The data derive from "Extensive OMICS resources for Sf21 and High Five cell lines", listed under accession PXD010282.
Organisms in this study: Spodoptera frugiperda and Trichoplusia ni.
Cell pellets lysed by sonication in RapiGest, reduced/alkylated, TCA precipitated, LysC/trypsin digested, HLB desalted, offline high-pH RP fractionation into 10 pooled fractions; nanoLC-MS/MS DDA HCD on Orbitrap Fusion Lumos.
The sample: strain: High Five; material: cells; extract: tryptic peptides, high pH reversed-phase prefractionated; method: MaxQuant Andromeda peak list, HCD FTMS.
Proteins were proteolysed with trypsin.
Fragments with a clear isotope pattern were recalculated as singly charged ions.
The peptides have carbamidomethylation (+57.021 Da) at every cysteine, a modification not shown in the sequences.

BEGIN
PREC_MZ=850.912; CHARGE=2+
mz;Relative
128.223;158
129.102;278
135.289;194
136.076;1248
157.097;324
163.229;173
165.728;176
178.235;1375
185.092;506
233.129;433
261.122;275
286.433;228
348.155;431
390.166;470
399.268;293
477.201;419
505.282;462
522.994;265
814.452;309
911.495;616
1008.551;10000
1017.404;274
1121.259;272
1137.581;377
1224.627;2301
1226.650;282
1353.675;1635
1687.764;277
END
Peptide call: SPYESEPPITVYYR
Estimated confidence: 99%
Modified residues: none; Explained intensity: 80%; Bond coverage: 7 of 13; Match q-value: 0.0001; Stretches of unproven order: S1-P2, I9-R14
Ion assignments: 814.452 y_6, 911.495 y_7, 1008.551 y_8, 1137.581 y_9, 1224.627 y_10, 1353.675 y_11, 185.092 b_2, 348.155 b_3, 477.201 b_4, 157.097 a_2, 233.129 PY-CO internal, 261.122 PY internal, 390.166 PYE internal, 136.076 immonium Y